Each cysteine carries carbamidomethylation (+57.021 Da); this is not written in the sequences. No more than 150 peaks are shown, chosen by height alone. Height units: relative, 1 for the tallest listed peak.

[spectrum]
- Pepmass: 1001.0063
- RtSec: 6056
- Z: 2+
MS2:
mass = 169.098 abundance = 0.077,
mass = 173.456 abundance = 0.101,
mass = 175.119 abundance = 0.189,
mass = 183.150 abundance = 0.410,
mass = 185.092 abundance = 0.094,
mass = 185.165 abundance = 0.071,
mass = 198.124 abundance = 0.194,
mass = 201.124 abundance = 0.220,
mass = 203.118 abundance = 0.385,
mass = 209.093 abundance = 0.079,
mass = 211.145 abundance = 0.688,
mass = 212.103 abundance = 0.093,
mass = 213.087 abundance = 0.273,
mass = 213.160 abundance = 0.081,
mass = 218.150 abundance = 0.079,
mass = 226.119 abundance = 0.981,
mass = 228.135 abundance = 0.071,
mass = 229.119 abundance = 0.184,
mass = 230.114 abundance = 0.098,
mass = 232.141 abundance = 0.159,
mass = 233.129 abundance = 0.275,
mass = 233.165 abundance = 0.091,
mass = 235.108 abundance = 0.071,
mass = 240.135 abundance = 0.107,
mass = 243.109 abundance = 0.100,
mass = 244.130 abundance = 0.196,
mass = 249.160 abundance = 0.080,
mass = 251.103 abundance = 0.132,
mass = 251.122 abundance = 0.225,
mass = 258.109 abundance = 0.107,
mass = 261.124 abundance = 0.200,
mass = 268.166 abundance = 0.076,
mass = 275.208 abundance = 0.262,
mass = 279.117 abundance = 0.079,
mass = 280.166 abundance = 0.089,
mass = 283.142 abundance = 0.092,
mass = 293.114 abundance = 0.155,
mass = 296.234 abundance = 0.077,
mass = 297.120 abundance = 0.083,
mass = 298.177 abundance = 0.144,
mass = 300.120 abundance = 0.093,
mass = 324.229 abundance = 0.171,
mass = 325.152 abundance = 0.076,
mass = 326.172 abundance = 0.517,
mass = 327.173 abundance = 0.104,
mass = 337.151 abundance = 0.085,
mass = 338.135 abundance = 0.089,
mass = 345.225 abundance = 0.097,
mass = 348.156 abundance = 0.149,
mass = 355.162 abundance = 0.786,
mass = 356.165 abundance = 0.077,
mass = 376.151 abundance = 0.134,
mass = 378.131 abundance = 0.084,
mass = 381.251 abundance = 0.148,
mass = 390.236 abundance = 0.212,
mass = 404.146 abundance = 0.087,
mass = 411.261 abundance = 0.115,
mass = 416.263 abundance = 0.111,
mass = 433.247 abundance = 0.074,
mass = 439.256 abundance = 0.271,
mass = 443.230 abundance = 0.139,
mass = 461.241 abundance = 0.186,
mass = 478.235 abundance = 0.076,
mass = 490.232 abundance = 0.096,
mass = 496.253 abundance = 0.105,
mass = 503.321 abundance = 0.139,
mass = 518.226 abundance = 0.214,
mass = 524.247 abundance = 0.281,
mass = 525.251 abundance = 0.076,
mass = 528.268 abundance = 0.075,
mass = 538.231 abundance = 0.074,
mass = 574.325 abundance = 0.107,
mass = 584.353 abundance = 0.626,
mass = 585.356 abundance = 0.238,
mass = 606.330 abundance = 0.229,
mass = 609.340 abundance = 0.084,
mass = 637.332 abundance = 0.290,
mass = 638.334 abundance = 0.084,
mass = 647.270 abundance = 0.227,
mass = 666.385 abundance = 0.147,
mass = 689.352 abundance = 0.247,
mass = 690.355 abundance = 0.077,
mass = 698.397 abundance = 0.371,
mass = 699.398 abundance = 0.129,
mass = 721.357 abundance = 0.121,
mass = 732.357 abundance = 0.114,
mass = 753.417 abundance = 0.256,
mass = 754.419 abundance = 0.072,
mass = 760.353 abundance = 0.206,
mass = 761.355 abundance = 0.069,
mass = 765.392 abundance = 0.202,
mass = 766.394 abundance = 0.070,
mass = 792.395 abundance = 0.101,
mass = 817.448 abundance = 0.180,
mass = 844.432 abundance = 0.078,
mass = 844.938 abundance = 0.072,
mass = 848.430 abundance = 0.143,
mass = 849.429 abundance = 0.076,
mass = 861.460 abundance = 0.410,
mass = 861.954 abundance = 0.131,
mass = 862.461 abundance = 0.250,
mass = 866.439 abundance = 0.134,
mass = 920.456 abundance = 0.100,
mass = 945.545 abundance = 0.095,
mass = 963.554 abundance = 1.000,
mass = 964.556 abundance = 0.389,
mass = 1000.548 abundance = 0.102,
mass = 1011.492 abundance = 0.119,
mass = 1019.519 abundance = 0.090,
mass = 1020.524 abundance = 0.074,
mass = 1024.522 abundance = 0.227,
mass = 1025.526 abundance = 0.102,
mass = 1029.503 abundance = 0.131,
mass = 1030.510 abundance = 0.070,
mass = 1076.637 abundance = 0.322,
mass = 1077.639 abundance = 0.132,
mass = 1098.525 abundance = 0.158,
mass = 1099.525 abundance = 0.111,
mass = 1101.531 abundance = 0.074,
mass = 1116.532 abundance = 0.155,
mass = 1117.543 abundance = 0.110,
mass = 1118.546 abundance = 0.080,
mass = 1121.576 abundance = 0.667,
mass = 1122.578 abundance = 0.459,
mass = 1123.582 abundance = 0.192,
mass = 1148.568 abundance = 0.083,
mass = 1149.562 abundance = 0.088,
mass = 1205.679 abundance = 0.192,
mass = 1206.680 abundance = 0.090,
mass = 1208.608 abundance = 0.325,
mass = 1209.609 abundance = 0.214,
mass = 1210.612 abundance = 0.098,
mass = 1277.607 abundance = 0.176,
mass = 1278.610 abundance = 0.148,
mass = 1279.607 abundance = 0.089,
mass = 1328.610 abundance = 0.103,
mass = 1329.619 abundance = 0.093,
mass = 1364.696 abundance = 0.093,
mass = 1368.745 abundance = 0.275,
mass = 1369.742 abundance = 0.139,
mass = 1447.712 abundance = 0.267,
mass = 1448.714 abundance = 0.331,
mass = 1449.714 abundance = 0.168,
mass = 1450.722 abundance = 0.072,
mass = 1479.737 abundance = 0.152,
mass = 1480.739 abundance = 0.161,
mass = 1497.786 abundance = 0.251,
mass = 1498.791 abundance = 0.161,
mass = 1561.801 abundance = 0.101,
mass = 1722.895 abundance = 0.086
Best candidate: FMPQEYELPLSYIDKK
Certainty: confident
Modifications: none; Calculated monoisotopic mass: 1999.9965 Da; Precursor mass error: +0.8 ppm; Explained intensity: 17%; Protein: Nickel ABC transporter, periplasmic nickel-binding protein (nikA, D5RAX1); Position in protein: 519-534; Species: Fusobacterium nucleatum; Neutral mass: 1999.998 Da; Order not fixed by the main ion series: F1-M2, P3-Q4, P9-L10
Interpreted peaks: y(2)+ = 275.208 | y(3)+ = 390.236 | y(4)+ = 503.321 | y(5)+ = 666.385 | y(6)+ = 753.417 | y(8)+ = 963.554 | y(9)+ = 1076.637 | y(10)+ = 1205.679 | y(11)+ = 1368.745 | y(12)+ = 1497.786 | y(14)+ = 1722.895 | b(2)+ = 279.117 | y(8)-H2O+ = 945.545 | a(2)+ = 251.122 | y(6)+ 13C = 754.419 | y(8)+ 13C = 964.556 | y(9)+ 13C = 1077.639 | y(10)+ 13C = 1206.680 | y(11)+ 13C = 1369.742 | y(12)+ 13C = 1498.791
Another precursor seems to contribute: DLPLIGIEEVQADKMEAK [z=2] - y(2)+ = 218.150 | b(2)+ = 229.119 | b(3)+ = 326.172 | b(4)+ = 439.256 | y(4)+ = 478.235 | y(5)+ = 606.330 | y(6)+ = 721.357 | y(7)+ = 792.395 | y(8)+ = 920.456 | y(9)+ = 1019.519 | y(10)+ = 1148.568 | y(11)+ = 1277.607 | y(13)+ = 1447.712

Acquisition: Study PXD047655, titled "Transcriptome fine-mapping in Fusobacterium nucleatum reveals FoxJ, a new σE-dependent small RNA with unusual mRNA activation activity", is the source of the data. The biological source of the sample is Fusobacterium nucleatum subsp. nucleatum ATCC 23726. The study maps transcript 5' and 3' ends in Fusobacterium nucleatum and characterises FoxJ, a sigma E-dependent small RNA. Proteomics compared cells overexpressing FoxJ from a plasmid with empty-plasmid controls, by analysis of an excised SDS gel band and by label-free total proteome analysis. Recorded for this sample: strain: ATCC 23726; material: cells; genome: NZ_CP028109.1. Protease used: trypsin. Measured on Orbitrap Fusion (HCD).